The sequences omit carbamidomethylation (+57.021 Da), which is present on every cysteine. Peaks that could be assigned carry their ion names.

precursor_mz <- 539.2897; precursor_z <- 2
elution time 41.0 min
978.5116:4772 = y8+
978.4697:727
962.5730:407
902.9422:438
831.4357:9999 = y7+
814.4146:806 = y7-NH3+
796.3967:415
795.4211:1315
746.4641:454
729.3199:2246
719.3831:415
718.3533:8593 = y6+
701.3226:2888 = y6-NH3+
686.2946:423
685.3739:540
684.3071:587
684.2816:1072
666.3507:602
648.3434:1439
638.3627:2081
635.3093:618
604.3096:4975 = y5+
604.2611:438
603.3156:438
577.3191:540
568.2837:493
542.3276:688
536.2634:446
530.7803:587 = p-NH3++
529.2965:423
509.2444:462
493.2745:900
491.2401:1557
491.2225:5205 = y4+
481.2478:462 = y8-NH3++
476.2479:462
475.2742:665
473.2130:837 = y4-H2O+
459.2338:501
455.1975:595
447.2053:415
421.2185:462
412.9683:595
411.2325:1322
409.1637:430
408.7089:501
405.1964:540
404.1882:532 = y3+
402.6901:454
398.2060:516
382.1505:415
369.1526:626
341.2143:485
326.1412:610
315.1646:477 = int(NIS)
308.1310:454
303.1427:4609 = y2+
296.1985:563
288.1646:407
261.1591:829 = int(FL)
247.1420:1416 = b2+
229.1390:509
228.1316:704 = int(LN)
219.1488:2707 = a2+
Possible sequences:
  VFLNISTHF, 0.99
PTMs: none
Precursor error: -0.6 ppm
Backbone bonds with an ion: 7 of 8
Organism: Caulobacter vibrioides
Precursor neutral mass: 1076.565 Da
Order taken from the database: H8-F9

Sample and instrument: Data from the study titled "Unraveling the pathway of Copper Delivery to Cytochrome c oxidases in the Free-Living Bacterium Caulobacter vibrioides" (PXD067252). The sample is from Caulobacter vibrioides NA1000. Experimental condition: strain: NA1000; material: whole cells. For digestion, trypsin was used. Measured on timsTOF Pro.